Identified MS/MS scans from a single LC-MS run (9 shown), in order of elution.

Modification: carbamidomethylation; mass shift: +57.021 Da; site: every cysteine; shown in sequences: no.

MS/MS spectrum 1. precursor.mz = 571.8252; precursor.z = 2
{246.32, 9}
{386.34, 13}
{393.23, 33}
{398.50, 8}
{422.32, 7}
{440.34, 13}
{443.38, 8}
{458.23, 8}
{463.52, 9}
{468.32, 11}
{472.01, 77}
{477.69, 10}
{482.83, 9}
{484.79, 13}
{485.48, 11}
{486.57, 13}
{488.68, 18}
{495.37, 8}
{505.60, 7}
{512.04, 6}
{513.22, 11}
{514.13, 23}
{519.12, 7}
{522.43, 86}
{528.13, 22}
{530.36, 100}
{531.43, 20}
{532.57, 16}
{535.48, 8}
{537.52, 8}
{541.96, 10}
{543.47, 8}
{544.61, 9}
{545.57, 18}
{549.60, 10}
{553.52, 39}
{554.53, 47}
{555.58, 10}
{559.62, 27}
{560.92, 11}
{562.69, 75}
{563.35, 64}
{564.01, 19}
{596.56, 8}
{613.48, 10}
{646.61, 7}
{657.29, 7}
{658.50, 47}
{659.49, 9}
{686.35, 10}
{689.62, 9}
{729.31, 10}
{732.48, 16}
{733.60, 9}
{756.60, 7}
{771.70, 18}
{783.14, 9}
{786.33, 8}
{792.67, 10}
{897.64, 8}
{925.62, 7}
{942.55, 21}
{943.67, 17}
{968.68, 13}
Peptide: VTGNLKHFAR, probability 0.99
Mass error: +0.2 ppm; Share of listed intensity explained: 51%
Ion assignments:
| m/z | ion |
|---|---|
| 246.32 | y2 |
| 386.34 | y6^2+ |
| 393.23 | y3 |
| 443.38 | y7^2+ |
| 468.32 | b5-NH3 |
| 472.01 | y8^2+ |
| 485.48 | b5 |
| 522.43 | y9^2+ |
| 530.36 | y4 |
| 531.43 | y4 isotope |
| 562.69 | prec-H2O^2+ |
| 596.56 | b6-NH3 |
| 613.48 | b6 |
| 658.50 | y5 |
| 659.49 | y5 isotope |
| 732.48 | b7-H2O |
| 733.60 | b7-H2O isotope |
| 771.70 | y6 |
| 897.64 | b8 |
| 925.62 | y8-NH3 |
| 942.55 | y8 |
| 968.68 | b9 |

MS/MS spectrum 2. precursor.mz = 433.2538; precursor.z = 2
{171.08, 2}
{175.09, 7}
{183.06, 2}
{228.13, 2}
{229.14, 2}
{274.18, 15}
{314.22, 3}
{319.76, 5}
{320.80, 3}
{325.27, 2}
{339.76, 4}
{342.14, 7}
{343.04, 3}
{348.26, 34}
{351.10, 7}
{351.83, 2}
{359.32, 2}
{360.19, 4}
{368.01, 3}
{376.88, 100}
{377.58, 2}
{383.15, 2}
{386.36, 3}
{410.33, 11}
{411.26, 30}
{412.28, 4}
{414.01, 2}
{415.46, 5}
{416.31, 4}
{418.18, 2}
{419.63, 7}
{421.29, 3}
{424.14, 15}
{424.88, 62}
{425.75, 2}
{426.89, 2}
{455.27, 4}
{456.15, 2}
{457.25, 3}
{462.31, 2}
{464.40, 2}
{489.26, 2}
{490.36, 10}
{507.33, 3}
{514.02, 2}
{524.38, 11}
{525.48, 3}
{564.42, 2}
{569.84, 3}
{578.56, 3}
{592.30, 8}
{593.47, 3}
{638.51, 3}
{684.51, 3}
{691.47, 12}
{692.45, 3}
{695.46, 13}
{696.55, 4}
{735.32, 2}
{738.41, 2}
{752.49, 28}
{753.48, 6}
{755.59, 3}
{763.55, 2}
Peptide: IGGNLHVR, probability 0.99
Mass error: +0.1 ppm; Share of listed intensity explained: 62%
Ion assignments:
| m/z | ion |
|---|---|
| 171.08 | b2 |
| 175.09 | y1 |
| 228.13 | b3 |
| 274.18 | y2 |
| 314.22 | a4 |
| 342.14 | b4 |
| 348.26 | y6^2+ |
| 376.88 | y7^2+ |
| 411.26 | y3 |
| 412.28 | y3 isotope |
| 424.14 | prec-H2O^2+ |
| 455.27 | b5 |
| 507.33 | y4-NH3 |
| 524.38 | y4 |
| 525.48 | y4 isotope |
| 592.30 | b6 |
| 593.47 | b6 isotope |
| 691.47 | b7 |
| 692.45 | b7 isotope |
| 695.46 | y6 |
| 696.55 | y6 isotope |
| 752.49 | y7 |
| 753.48 | y7 isotope |

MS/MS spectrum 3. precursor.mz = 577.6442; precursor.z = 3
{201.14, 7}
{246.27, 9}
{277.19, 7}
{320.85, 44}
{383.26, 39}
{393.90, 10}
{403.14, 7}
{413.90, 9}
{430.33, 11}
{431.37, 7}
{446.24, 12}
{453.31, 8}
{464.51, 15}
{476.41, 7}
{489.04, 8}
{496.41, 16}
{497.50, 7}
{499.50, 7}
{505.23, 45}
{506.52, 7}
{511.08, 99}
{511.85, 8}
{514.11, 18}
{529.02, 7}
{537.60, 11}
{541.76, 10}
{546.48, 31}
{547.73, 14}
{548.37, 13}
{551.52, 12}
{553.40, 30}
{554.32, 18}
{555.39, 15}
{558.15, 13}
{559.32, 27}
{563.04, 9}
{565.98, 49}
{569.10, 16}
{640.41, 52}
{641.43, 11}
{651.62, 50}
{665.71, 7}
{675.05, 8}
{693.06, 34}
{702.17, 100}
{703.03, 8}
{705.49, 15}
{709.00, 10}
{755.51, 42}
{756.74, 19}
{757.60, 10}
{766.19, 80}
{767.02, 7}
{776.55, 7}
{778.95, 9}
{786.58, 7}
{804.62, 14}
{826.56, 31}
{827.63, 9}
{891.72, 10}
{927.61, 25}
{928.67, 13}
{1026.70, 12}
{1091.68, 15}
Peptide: AQKTFKVTADSGIHAR at M+1, probability 0.90
Share of listed intensity explained: 59%
Ion assignments:
| m/z | ion |
|---|---|
| 246.27 | y2 |
| 277.19 | y5^2+ |
| 320.85 | y6^2+ |
| 383.26 | y3 |
| 413.90 | y8^2+ |
| 464.51 | y9^2+ |
| 496.41 | y4 |
| 511.08 | y14^3+ |
| 514.11 | y10^2+ |
| 553.40 | y5 |
| 559.32 | b5-NH3 |
| 569.10 | y11-H2O^2+ |
| 640.41 | y6 |
| 641.43 | y6 isotope |
| 651.62 | y12^2+ |
| 702.17 | y13^2+ |
| 755.51 | y7 |
| 766.19 | y14^2+ |
| 786.58 | b7-NH3 |
| 826.56 | y8 |
| 827.63 | y8 isotope |
| 927.61 | y9 |
| 928.67 | y9 isotope |
| 1026.70 | y10 |

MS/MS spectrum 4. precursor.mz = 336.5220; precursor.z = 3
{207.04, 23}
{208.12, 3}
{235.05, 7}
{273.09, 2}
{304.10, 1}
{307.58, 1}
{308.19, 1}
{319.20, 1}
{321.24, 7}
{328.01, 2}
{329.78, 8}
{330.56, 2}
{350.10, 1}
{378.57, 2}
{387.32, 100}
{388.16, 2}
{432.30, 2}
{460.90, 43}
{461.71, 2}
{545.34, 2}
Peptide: SFDIIKER, probability 0.99
Mass error: -0.6 ppm; Share of listed intensity explained: 87%
Ion assignments:
| m/z | ion |
|---|---|
| 207.04 | a2 |
| 235.05 | b2 |
| 329.78 | y5^2+ |
| 387.32 | y6^2+ |
| 432.30 | y3 |
| 460.90 | y7^2+ |
| 545.34 | y4 |

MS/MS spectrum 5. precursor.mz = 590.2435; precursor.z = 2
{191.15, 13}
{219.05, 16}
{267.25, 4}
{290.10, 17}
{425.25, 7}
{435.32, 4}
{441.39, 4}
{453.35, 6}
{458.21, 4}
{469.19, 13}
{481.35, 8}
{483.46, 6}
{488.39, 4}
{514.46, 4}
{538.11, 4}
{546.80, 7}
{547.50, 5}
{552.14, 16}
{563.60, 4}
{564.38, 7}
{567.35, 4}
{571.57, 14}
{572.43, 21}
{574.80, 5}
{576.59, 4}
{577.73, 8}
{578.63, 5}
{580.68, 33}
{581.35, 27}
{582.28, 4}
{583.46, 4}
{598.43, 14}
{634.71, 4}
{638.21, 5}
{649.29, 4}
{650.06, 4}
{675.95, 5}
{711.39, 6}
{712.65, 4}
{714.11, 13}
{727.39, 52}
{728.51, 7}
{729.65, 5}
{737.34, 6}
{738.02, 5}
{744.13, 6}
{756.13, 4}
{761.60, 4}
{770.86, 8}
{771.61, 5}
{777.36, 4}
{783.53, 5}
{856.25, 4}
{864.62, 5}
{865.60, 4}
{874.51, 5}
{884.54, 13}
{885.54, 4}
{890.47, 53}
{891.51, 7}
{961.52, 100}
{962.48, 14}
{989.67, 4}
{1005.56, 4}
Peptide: SMAYEEYMR, probability 0.99
Mass error: -1.0 ppm; Share of listed intensity explained: 51%
Ion assignments:
| m/z | ion |
|---|---|
| 191.15 | a2 |
| 219.05 | b2 |
| 290.10 | b3 |
| 435.32 | b4-H2O |
| 453.35 | b4 |
| 469.19 | y3 |
| 564.38 | b5-H2O |
| 598.43 | y4 |
| 711.39 | b6 |
| 727.39 | y5 |
| 728.51 | y5 isotope |
| 874.51 | b7 |
| 890.47 | y6 |
| 891.51 | y6 isotope |
| 961.52 | y7 |
| 962.48 | y7 isotope |
| 1005.56 | b8 |

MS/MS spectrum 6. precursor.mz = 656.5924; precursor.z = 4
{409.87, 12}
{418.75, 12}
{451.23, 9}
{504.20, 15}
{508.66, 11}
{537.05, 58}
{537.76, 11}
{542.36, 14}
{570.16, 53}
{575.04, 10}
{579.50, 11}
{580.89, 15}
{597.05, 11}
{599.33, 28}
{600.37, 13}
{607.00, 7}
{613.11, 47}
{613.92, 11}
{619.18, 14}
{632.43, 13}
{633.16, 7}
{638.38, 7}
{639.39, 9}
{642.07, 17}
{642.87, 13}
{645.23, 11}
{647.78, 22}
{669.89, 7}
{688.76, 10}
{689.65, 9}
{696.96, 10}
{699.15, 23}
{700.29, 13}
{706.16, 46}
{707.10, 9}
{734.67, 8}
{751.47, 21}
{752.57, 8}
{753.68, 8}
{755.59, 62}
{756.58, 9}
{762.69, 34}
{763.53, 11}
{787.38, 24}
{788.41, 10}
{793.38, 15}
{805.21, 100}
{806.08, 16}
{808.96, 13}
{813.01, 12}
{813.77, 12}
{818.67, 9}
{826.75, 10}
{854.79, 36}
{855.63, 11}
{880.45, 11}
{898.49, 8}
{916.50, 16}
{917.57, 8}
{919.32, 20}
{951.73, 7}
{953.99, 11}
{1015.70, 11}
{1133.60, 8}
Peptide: DPAKLSWGKQGVEIVVESTGFFTK, probability 0.90
Mass error: -11.0 ppm; Share of listed intensity explained: 47%
Ion assignments:
| m/z | ion |
|---|---|
| 537.05 | b15^3+ |
| 542.36 | y4 |
| 570.16 | b16^3+ |
| 599.33 | y5 |
| 600.37 | y5 isotope |
| 613.11 | b17^3+ |
| 699.15 | b13^2+ |
| 755.59 | b14^2+ |
| 787.38 | y7 |
| 788.41 | y7 isotope |
| 805.21 | b15^2+ |
| 854.79 | b16^2+ |
| 898.49 | y8-H2O |
| 916.50 | y8 |
| 917.57 | y8 isotope |
| 919.32 | b17^2+ |

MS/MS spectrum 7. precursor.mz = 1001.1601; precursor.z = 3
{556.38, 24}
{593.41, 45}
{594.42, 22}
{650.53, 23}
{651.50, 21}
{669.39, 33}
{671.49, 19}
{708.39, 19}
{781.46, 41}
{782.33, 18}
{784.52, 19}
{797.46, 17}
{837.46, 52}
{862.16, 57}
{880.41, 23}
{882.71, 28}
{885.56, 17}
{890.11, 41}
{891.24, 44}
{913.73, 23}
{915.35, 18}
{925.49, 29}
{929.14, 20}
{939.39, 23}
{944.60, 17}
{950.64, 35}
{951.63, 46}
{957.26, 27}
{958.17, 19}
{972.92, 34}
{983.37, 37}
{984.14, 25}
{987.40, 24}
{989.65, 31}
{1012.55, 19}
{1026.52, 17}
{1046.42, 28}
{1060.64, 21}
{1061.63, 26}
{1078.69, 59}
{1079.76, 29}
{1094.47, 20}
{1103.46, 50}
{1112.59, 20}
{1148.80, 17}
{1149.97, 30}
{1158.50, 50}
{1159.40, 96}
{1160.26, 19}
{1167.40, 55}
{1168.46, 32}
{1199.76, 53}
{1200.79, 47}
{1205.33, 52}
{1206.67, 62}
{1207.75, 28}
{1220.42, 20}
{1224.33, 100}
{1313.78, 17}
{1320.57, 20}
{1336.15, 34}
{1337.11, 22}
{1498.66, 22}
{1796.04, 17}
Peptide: SMLSHIQNTPESDELLKQIEDFVATR, probability 0.99
Mass error: -9.2 ppm; Share of listed intensity explained: 42%
Ion assignments:
| m/z | ion |
|---|---|
| 556.38 | b5 |
| 593.41 | y5 |
| 594.42 | y5 isotope |
| 669.39 | b6 |
| 708.39 | y6 |
| 781.46 | y13^2+ |
| 797.46 | b7 |
| 837.46 | y7 |
| 862.16 | y22^3+ |
| 882.71 | y15^2+ |
| 950.64 | y8 |
| 1012.55 | b9 |
| 1026.52 | b18^2+ |
| 1046.42 | y18^2+ |
| 1060.64 | y9-H2O |
| 1061.63 | y9-NH3 |
| 1078.69 | y9 |
| 1079.76 | y9 isotope |
| 1103.46 | y19^2+ |
| 1167.40 | y20^2+ |
| 1205.33 | b21^2+ |
| 1206.67 | y10 |
| 1207.75 | y10 isotope |
| 1336.15 | y23^2+ |
| 1796.04 | b16 |

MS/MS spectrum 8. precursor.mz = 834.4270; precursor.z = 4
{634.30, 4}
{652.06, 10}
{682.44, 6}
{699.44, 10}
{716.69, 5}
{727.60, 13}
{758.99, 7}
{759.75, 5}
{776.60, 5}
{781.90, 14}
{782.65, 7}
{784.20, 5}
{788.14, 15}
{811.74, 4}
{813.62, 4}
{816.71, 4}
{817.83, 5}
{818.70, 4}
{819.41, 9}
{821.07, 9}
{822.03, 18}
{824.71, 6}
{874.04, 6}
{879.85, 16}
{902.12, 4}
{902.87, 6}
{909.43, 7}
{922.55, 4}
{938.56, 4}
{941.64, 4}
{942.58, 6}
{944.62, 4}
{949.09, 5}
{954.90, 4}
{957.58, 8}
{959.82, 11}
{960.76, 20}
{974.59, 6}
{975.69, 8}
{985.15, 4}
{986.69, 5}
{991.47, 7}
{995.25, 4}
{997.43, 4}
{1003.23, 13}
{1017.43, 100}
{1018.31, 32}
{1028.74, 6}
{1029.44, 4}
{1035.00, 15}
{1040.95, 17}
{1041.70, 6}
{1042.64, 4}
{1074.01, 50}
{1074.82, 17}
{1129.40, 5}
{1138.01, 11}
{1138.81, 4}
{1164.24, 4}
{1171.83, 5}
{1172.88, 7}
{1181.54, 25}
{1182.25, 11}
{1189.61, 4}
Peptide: NTLQNQFQSQIDDQIFDELLELAEKVKK, probability 0.90
Mass error: -9.1 ppm; Share of listed intensity explained: 45%
Ion assignments:
| m/z | ion |
|---|---|
| 652.06 | b11^2+ |
| 699.44 | b6 |
| 788.14 | y20^3+ |
| 822.03 | b14-H2O^2+ |
| 879.85 | y22^3+ |
| 944.62 | y8 |
| 959.82 | y16^2+ |
| 974.59 | b8 |
| 1003.23 | y25^3+ |
| 1017.43 | y17^2+ |
| 1074.01 | y18^2+ or b18-H2O^2+ |
| 1138.01 | y19^2+ |
| 1181.54 | y20^2+ |
| 1189.61 | b10 |

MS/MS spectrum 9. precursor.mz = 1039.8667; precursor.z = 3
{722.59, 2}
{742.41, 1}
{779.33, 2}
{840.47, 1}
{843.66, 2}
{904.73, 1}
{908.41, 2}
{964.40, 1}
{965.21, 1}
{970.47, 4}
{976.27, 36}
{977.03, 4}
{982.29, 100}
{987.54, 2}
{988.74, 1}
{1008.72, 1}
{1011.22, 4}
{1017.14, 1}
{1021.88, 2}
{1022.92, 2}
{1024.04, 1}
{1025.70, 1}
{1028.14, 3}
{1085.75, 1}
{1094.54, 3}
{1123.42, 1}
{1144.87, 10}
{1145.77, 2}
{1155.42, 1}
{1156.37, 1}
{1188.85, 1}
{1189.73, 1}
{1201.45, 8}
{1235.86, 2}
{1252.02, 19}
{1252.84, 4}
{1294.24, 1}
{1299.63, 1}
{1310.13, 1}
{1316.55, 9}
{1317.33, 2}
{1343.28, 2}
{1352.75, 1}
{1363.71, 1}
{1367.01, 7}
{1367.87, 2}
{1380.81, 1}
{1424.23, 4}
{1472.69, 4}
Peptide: SSPNTETLTQMIEEISQKLNMLNVGVIK, probability 0.99
Mass error: -10.1 ppm; Share of listed intensity explained: 78%
Ion assignments:
| m/z | ion |
|---|---|
| 722.59 | y13^2+ |
| 970.47 | y9-NH3 |
| 976.27 | y26-H2O^3+ or y26-NH3^3+ |
| 982.29 | y26^3+ |
| 1011.22 | y27^3+ |
| 1094.54 | y19^2+ |
| 1144.87 | y20^2+ |
| 1201.45 | y21^2+ |
| 1252.02 | y22^2+ |
| 1316.55 | y23^2+ |
| 1367.01 | y24^2+ |
| 1424.23 | y25^2+ |
| 1472.69 | y26^2+ |

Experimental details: Organism(s): Bacillus subtilis subsp. subtilis str. 168. The sample: strain: 168 trp+; material: cells (intracellular proteins); extract: Arg-C digest; method: LTQ Orbitrap Elite, CID. Method used for fragmentation: CID. MS2 resolution: low (0.5 m/z tolerance).